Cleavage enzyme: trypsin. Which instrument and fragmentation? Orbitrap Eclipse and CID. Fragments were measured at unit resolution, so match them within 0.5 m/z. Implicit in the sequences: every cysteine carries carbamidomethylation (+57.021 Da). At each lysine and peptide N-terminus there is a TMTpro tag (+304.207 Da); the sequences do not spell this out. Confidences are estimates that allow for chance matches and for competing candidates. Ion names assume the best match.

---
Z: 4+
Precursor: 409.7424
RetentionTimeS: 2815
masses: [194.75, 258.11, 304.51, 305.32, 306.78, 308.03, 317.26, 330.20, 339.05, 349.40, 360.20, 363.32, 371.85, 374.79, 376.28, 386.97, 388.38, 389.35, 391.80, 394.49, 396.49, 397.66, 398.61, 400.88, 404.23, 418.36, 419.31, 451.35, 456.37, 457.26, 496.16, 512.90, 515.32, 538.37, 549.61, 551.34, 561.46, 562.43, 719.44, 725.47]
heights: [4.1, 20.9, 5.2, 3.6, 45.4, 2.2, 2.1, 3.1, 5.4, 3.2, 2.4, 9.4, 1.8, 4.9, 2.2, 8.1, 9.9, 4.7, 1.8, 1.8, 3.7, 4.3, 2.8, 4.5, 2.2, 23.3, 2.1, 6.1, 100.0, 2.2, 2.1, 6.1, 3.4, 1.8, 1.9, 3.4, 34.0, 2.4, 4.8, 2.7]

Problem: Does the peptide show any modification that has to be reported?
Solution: No modifications to list.

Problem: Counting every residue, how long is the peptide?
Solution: It contains 12 residues.

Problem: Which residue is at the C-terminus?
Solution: It is arginine (R).

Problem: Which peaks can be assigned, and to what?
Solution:
- b2^2, 258.11
- b3^2, 306.78
- y3, 317.26
- b4^2, 363.32
- b1, 418.36
- b1+i, 419.31
- y8^2, 456.37
- y9^2, 512.90
- b2, 515.32
- y10^2 or y5, 561.46
- b4, 725.47

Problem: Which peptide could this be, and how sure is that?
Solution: LPPLPPREDAAR
Probability: 0.99

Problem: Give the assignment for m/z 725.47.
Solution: The ion b4 gives the peak at m/z 725.47; it corresponds to the first 4 residues (LPPL), charge 1+.